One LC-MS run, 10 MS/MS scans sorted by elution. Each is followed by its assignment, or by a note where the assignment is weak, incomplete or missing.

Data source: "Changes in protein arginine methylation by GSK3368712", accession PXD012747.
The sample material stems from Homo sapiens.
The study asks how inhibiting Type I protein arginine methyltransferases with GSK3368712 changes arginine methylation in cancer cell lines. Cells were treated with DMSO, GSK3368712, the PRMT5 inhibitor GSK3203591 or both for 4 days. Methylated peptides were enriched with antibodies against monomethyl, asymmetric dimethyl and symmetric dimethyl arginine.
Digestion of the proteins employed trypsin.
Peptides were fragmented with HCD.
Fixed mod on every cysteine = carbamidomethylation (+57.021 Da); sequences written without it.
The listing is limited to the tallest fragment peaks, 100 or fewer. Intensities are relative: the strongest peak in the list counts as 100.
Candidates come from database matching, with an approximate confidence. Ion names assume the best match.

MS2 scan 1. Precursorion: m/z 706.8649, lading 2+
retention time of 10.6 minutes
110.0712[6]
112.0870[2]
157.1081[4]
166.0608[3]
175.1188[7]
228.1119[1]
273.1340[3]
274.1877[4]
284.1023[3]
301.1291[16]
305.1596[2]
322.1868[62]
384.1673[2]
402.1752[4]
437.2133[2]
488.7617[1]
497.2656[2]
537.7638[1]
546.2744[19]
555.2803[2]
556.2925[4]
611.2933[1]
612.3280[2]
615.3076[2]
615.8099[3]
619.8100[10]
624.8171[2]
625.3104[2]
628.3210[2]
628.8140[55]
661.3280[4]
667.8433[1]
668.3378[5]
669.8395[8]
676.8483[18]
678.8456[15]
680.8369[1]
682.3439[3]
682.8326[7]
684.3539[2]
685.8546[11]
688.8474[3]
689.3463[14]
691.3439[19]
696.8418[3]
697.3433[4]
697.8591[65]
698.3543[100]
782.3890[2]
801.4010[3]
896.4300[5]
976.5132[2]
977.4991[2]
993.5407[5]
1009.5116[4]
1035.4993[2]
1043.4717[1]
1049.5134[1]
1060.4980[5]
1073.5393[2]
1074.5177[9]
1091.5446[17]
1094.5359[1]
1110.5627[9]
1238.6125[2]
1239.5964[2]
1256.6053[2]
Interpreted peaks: Imm-H = 110.0712, Imm-R-NH3 = 112.0870, y1-H2O = 157.1081, y1 = 175.1188, y2-NH3 = 305.1596, y2 = 322.1868, y3 = 437.2133, b11++ = 488.7617, b12-NH3++ = 537.7638, b12++ = 546.2744, b13-NH3++ = 611.2933, b7 = 612.3280, b13++ = 619.8100, y13++ = 628.8140, p-H2O++ = 697.8591, p-NH3++ = 698.3543, y7 = 801.4010, b11 = 976.5132, b12-H2O = 1073.5393, b12-NH3 = 1074.5177, b12 = 1091.5446, b13 = 1238.6125, y13-NH3 = 1239.5964
Shortlist:
1) RGGGGGR(me)GGLHDFR, 90%

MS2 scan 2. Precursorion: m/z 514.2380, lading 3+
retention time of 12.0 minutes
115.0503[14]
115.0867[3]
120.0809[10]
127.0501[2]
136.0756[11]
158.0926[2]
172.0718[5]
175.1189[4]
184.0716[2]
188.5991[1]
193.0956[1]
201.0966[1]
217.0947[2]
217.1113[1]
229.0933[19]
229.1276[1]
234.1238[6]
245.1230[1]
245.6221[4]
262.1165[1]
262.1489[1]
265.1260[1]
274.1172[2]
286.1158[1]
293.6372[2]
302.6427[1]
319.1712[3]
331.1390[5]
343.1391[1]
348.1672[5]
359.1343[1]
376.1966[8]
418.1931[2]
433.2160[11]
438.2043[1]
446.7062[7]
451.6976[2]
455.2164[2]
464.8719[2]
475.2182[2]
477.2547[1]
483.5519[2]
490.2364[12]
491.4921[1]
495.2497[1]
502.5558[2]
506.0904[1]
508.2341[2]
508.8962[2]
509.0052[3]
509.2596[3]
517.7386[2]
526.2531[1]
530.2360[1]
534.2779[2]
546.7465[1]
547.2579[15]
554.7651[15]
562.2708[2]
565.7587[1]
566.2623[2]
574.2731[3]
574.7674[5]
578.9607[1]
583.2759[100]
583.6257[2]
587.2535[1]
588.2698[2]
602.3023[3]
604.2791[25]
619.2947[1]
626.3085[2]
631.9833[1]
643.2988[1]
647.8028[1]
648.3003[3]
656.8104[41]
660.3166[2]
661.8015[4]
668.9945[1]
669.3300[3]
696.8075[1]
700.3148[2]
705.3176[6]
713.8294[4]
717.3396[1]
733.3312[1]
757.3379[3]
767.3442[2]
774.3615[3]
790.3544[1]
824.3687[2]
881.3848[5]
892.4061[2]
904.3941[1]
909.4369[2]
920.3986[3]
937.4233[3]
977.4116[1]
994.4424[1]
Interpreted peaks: b2 = 115.0503, Imm-F = 120.0809, Imm-Y = 136.0756, y1-NH3 = 158.0926, internal-GN = 172.0718, y1 = 175.1189, y4++ = 188.5991, a3 = 201.0966, y5++ = 217.1113, b3 = 229.0933, internal-NF-CO = 234.1238, y2-NH3 = 245.1230, y6++ = 245.6221, internal-NF = 262.1165, y2 = 262.1489, y7-H2O++ = 265.1260, y8-H2O++ = 293.6372, y8++ = 302.6427, y3 = 319.1712, b4-NH3 = 359.1343, y4 = 376.1966, y5 = 433.2160, y6 = 490.2364, p-H2O+++ = 508.2341, y12-NH3++ = 517.7386, y12++ = 526.2531, y7-NH3 = 530.2360, y7 = 547.2579, y13++ = 554.7651, y14-H2O++ = 574.2731, y14-NH3++ = 574.7674, y14++ = 583.2759, y8-NH3 = 587.2535, y8 = 604.2791, b7-NH3 = 643.2988, y15-H2O++ = 647.8028, y15-NH3++ = 648.3003, y15++ = 656.8104, b7 = 660.3166, b8-NH3 = 700.3148, y16-NH3++ = 705.3176, y16++ = 713.8294, b8 = 717.3396, y17-H2O++ = 733.3312, b9-NH3 = 757.3379, y9 = 767.3442, b9 = 774.3615, y10 = 824.3687, y11 = 881.3848, a10 = 909.4369, b10-NH3 = 920.3986, b10 = 937.4233, b11-NH3 = 977.4116, b11 = 994.4424
Shortlist:
1) GGNFGGR(me)GGYGGGGGGSR, 99%

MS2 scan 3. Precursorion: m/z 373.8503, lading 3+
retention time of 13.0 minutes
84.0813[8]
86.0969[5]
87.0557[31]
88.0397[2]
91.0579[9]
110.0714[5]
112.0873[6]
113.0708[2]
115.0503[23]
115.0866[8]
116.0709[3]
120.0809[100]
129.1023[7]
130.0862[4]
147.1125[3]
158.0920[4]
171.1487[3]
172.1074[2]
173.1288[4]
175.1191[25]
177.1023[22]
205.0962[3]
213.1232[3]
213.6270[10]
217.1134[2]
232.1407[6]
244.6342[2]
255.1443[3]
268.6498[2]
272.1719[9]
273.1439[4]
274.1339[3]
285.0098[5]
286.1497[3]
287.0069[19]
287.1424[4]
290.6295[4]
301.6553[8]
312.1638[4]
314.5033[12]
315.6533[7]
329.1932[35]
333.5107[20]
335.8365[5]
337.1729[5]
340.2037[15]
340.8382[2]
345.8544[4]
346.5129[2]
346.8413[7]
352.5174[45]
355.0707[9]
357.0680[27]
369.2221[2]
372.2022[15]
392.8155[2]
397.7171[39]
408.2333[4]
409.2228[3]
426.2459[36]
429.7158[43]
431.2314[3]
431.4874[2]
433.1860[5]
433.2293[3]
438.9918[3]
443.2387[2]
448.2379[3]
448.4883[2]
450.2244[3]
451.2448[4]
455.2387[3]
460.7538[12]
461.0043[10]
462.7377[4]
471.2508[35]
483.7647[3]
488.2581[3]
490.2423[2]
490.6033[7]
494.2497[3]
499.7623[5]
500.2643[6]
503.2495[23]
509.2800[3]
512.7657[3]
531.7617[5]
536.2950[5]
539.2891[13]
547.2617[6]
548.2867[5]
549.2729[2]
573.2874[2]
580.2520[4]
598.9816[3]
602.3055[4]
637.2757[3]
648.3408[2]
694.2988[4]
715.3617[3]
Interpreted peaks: a2 = 87.0557, Imm-D = 88.0397, Imm-R-NH3 = 112.0873, b2 = 115.0503, Imm-F = 120.0809, y1-NH3 = 158.0920, y1 = 175.1191, internal-GF-CO = 177.1023, internal-GF = 205.0962, y4++ = 213.6270, y2 = 232.1407, y5-CH4SO++ = 255.1443, b5++ = 274.1339, internal-DR(me) = 286.1497, y5++ = 287.1424, y3-NH3 = 312.1638, y3 = 329.1932, y8+++ = 335.8365, y6-CH4SO++ = 340.2037, p-CH4SO+++ = 352.5174, y6++ = 372.2022, y7-CH4SO++ = 397.7171, y4-H2O = 408.2333, y4-NH3 = 409.2228, y4 = 426.2459, y7++ = 429.7158, internal-DR(me)M(ox) = 433.1860, y8-CH4SO++ = 471.2508, internal-GFDR(me) = 490.2423, y8-H2O++ = 494.2497, y9-CH4SO++ = 499.7623, y9-CH4SO++ isotope = 500.2643, y8++ = 503.2495, y5-CH4SO = 509.2800, y9++ = 531.7617, b5 = 547.2617, y5 = 573.2874, internal-FDR(me)M(ox) = 580.2520, b6 = 694.2988
Shortlist:
1) GGFDR(me)M(ox)PPGR, 99%

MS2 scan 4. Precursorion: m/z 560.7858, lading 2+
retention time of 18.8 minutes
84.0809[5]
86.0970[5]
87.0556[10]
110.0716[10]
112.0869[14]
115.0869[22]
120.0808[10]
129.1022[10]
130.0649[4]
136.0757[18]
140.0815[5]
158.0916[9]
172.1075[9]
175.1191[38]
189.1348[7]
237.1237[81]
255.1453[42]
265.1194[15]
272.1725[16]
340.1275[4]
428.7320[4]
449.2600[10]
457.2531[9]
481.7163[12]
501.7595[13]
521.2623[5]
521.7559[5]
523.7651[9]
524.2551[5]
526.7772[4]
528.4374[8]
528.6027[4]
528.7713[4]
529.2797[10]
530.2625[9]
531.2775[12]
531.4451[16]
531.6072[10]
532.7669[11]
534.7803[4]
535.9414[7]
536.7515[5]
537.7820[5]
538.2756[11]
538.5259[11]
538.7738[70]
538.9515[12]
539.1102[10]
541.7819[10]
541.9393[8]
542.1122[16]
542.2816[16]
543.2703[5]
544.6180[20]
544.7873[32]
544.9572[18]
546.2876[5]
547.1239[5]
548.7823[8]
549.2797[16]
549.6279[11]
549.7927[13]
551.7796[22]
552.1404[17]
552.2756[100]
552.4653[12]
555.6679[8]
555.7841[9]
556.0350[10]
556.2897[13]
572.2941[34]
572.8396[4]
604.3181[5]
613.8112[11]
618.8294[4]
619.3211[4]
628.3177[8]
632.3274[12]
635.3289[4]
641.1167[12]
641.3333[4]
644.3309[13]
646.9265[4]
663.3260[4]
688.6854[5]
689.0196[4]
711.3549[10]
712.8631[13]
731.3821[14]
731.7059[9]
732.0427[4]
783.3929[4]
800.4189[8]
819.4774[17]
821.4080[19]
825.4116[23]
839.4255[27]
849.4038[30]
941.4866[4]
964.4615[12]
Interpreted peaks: Imm-R-NH3 = 112.0869, Imm-Y = 136.0757, y1-NH3 = 158.0916, y1 = 175.1191, a2 = 237.1237, y2-NH3 = 255.1453, b2 = 265.1194, y2 = 272.1725, y8++ = 428.7320, b5 = 549.2797, p-H2O++ = 551.7796, p-NH3++ = 552.2756, y5 = 572.2941, a7 = 635.3289, b7 = 663.3260, a8 = 821.4080, y8-NH3 = 839.4255, b8 = 849.4038
Shortlist:
1) TYGGR(me)GGWPR, 98%

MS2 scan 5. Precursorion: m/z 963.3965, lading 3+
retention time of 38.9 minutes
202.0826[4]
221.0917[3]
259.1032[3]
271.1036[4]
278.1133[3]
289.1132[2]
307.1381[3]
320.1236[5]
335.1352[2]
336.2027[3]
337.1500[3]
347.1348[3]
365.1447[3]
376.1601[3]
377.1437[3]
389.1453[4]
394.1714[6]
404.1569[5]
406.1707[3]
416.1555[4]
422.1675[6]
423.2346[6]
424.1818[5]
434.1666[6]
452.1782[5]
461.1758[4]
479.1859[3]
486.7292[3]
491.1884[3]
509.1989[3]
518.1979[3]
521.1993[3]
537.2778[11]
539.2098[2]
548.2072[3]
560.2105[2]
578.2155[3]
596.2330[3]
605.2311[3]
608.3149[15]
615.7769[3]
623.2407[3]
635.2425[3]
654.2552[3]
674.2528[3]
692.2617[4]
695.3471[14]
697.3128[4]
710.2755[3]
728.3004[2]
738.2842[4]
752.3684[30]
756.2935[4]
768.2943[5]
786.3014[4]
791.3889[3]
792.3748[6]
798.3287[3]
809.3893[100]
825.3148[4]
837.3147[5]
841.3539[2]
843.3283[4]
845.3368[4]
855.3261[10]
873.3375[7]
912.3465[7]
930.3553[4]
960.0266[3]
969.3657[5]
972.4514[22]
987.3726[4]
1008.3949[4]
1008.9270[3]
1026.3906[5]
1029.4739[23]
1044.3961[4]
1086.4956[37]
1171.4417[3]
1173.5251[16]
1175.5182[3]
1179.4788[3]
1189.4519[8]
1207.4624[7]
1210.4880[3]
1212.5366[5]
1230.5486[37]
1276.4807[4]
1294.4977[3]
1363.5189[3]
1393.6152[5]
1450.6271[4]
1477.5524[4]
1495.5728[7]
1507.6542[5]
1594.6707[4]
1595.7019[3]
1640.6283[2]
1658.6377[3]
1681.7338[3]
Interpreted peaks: b3 = 202.0826, internal-GY = 221.0917, internal-SGGG = 259.1032, b4-H2O = 271.1036, internal-GGY = 278.1133, b4 = 289.1132, internal-GGGY = 335.1352, y2 = 336.2027, internal-YSGG = 365.1447, y3 = 423.2346, a5 = 424.1818, b5-H2O = 434.1666, b5 = 452.1782, y9++ = 486.7292, b6-H2O = 521.1993, y4 = 537.2778, b6 = 539.2098, b7-H2O = 578.2155, b7 = 596.2330, y5 = 608.3149, y13++ = 615.7769, b8-H2O = 635.2425, b9-H2O = 692.2617, y6 = 695.3471, y14++ = 697.3128, b9 = 710.2755, y7 = 752.3684, y8 = 809.3893, y18++ = 841.3539, a10 = 845.3368, b10-H2O = 855.3261, b10 = 873.3375, b11-H2O = 912.3465, b11 = 930.3553, b12-H2O = 969.3657, y9 = 972.4514, b12 = 987.3726, b13-H2O = 1026.3906, y10 = 1029.4739, b13 = 1044.3961, y11 = 1086.4956, y12 = 1173.5251, b14-H2O = 1189.4519, b14 = 1207.4624, y27-NH3++ = 1210.4880, y13-H2O = 1212.5366, y13 = 1230.5486, b15-H2O = 1276.4807, b15 = 1294.4977, b16-H2O = 1363.5189, y14 = 1393.6152, y15 = 1450.6271, b18-H2O = 1477.5524, b18 = 1495.5728, y16 = 1507.6542, y17 = 1594.6707, b19-H2O = 1640.6283, b19 = 1658.6377, y18 = 1681.7338
Shortlist:
1) GGSSYSGGGYGGGYSSGGYGSGGYGGSANSFR(me), 99%

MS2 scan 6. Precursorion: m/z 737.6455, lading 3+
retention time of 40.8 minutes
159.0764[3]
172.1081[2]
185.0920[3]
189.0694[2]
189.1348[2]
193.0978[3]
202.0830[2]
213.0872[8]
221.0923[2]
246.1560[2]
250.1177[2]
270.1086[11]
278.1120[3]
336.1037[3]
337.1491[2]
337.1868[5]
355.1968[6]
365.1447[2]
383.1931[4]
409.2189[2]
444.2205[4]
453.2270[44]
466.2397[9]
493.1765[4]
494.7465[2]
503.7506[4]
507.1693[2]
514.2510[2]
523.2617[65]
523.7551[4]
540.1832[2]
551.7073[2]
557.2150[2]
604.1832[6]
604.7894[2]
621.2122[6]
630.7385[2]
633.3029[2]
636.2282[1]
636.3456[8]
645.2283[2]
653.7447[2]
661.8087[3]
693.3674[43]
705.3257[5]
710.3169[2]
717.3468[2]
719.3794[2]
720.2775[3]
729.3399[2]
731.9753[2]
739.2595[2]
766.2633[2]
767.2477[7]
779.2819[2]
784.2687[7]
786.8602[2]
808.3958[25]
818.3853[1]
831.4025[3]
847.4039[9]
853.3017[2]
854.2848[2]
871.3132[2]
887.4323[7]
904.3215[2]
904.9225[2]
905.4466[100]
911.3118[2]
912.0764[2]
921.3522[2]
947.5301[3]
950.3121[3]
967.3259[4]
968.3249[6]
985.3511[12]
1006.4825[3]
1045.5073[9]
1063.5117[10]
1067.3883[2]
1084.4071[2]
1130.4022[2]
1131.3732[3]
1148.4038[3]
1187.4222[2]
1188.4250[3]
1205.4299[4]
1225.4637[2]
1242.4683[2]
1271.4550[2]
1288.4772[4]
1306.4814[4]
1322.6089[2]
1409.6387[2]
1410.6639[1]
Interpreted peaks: internal-GT = 159.0764, y1-NH3 = 172.1081, internal-PD-CO = 185.0920, b2 = 189.0694, y1 = 189.1348, internal-GY-CO = 193.0978, internal-SGG = 202.0830, internal-PD = 213.0872, internal-GY = 221.0923, y2 = 246.1560, internal-NY-CO = 250.1177, internal-PDG = 270.1086, internal-NY = 278.1120, b3 = 336.1037, internal-NYS = 365.1447, internal-PDGL = 383.1931, y3 = 409.2189, y9-H2O++ = 444.2205, y9++ = 453.2270, y4 = 466.2397, y10-H2O++ = 494.7465, y10++ = 503.7506, b5 = 507.1693, y5 = 523.2617, b6-CH4SO = 557.2150, b6-NH3 = 604.1832, y12-H2O++ = 604.7894, b6 = 621.2122, y13-H2O++ = 633.3029, y6 = 636.3456, y14-H2O++ = 661.8087, y7 = 693.3674, y15-H2O++ = 705.3257, b7-CH4SO = 720.2775, p-NH3+++ = 731.9753, b7-H2O = 766.2633, b7-NH3 = 767.2477, b7 = 784.2687, y16-H2O++ = 786.8602, y8 = 808.3958, b8-H2O = 853.3017, b8-NH3 = 854.2848, b8 = 871.3132, y9-H2O = 887.4323, y9 = 905.4466, b9-NH3 = 911.3118, b10-CH4SO = 921.3522, b10-NH3 = 968.3249, b10 = 985.3511, y10 = 1006.4825, y11-H2O = 1045.5073, y11 = 1063.5117, b11-CH4SO = 1084.4071, b11-H2O = 1130.4022, b11-NH3 = 1131.3732, b11 = 1148.4038, b12-H2O = 1187.4222, b12 = 1205.4299, b13-H2O = 1288.4772, b13 = 1306.4814, y14-H2O = 1322.6089, y15-H2O = 1409.6387
Shortlist:
1) MGM(ox)GNNYSGGYGTPDGLGGYGR(me), 80%
2) M(ox)GMGNNYSGGYGTPDGLGGYGR(me), 15%
Positional isomers that this scan does not fully resolve.

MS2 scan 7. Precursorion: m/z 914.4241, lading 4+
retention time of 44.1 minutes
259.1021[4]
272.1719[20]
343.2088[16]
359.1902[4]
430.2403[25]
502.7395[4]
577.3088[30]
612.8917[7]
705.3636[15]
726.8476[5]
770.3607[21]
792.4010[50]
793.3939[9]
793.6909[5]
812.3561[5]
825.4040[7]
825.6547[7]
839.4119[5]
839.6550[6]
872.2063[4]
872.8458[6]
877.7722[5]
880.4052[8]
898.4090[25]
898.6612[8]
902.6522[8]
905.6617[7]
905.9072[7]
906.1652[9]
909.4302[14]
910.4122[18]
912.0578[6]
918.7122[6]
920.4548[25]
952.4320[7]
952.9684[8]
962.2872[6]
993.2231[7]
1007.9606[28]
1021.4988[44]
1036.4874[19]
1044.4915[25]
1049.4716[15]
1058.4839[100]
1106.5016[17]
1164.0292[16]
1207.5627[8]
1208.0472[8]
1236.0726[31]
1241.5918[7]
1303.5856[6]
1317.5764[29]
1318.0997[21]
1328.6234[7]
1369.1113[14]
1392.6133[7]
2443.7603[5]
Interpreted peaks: internal-NSG = 259.1021, y2 = 272.1719, y3 = 343.2088, y4 = 430.2403, y9-NH3++ = 502.7395, y5 = 577.3088, y6 = 705.3636, y14++ = 770.3607, y7 = 792.4010, b17-H2O++ = 898.4090, y8 = 920.4548, b19++ = 1007.9606, y9 = 1021.4988, b20-H2O++ = 1049.4716, b20++ = 1058.4839, b11 = 1106.5016, b22++ = 1164.0292, b23++ = 1207.5627, b24++ = 1236.0726, y11 = 1241.5918, b25++ = 1317.5764, y12 = 1328.6234
Shortlist:
1) GPANGFR(me)GGYDGYRPSFSNTPNSGYTQSQFSAPR, 85%

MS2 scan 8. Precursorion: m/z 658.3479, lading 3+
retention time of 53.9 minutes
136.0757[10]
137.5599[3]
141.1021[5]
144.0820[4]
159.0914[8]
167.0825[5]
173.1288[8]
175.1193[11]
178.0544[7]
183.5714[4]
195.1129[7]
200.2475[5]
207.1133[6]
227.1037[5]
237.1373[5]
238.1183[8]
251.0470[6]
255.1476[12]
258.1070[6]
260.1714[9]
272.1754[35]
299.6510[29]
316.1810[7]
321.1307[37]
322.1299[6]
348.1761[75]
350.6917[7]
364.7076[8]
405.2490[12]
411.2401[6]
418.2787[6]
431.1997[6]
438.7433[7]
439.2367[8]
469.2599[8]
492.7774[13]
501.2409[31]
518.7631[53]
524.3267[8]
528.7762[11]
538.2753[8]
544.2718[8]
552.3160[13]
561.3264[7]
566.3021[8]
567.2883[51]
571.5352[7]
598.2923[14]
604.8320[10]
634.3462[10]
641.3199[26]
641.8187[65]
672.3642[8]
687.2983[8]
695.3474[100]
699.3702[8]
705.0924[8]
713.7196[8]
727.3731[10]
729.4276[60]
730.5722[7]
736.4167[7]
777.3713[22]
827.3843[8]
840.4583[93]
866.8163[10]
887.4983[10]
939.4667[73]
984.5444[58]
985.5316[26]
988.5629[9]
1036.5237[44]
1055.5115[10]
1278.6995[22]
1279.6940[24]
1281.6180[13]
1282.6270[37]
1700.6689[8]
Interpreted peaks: a2 = 141.1021, y1 = 175.1193, internal-PP = 195.1129, internal-PE = 227.1037, y6++ = 299.6510, y7++ = 348.1761, internal-LPPP = 405.2490, internal-PPPF = 439.2367, b9++ = 469.2599, y5 = 501.2409, y10++ = 518.7631, internal-PEGFL = 544.2718, y11++ = 567.2883, y6 = 598.2923, y7 = 695.3474, b7 = 727.3731, b8 = 840.4583, y9 = 939.4667, y10 = 1036.5237, b12 = 1278.6995, b12 isotope = 1279.6940
Shortlist:
1) APKPEGFLPPPFPPPGGDR, 90%

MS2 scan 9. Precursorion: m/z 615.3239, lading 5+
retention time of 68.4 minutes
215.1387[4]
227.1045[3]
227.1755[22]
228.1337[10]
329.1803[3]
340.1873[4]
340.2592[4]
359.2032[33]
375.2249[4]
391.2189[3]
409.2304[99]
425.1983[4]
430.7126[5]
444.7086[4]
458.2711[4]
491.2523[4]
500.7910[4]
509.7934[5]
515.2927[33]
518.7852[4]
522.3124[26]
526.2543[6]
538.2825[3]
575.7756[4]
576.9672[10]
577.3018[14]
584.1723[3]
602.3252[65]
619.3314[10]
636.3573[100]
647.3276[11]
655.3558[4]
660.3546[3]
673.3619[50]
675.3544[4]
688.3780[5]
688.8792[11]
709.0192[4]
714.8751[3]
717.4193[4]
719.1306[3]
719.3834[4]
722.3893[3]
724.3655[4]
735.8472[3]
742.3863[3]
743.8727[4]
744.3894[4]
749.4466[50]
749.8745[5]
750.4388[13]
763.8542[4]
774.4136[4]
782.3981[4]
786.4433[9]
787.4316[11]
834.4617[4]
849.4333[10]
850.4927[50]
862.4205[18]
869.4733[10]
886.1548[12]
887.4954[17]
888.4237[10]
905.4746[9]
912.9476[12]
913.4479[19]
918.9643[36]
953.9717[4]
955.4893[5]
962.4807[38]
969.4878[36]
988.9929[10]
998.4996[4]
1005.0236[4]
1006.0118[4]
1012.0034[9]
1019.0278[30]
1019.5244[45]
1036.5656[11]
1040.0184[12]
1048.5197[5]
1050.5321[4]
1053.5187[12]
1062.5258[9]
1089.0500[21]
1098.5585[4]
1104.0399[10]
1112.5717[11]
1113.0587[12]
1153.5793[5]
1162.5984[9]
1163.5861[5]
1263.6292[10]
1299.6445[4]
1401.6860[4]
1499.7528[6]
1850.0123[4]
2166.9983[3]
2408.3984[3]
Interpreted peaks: internal-TL = 215.1387, internal-PE = 227.1045, internal-LN = 228.1337, internal-TLN = 329.1803, internal-PEL = 340.1873, y6++ = 375.2249, y3-H2O = 391.2189, y3 = 409.2304, b8++ = 444.7086, y8++ = 518.7852, y4 = 522.3124, b10++ = 575.7756, y5-NH3 = 619.3314, y5 = 636.3573, y11++ = 688.3780, internal-PTPELW = 724.3655, y6 = 749.4466, y13++ = 787.4316, b15++ = 849.4333, y7 = 850.4927, b8 = 888.4237, b17-NH3++ = 953.9717, b17++ = 962.4807, b9-H2O = 969.4878, b18++ = 1019.0278, y8-NH3 = 1019.5244, y8 = 1036.5656, b20-H2O++ = 1153.5793, b20++ = 1162.5984, b13 = 1499.7528
Shortlist:
1) VTCGR(me)GGWVYVLHPTPELWTLNLPHR, 90%

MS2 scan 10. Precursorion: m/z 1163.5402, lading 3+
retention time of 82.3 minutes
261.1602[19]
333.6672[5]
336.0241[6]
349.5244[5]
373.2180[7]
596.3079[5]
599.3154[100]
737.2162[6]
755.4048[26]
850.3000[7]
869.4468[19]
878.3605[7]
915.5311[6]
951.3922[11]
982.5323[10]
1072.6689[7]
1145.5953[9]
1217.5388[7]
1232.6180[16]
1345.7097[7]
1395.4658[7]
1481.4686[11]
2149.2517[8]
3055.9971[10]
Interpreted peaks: b2 = 261.1602, y3 = 373.2180, y5 = 599.3154, internal-PDM(ox)M(ox)DD = 737.2162, y7 = 755.4048, y8 = 869.4468, y9 = 982.5323, y10 = 1145.5953, y11 = 1232.6180, y12 = 1345.7097
Shortlist:
1) FLVPDM(ox)M(ox)DDICQEQFLELSYLNGVPEPSR(me), 90%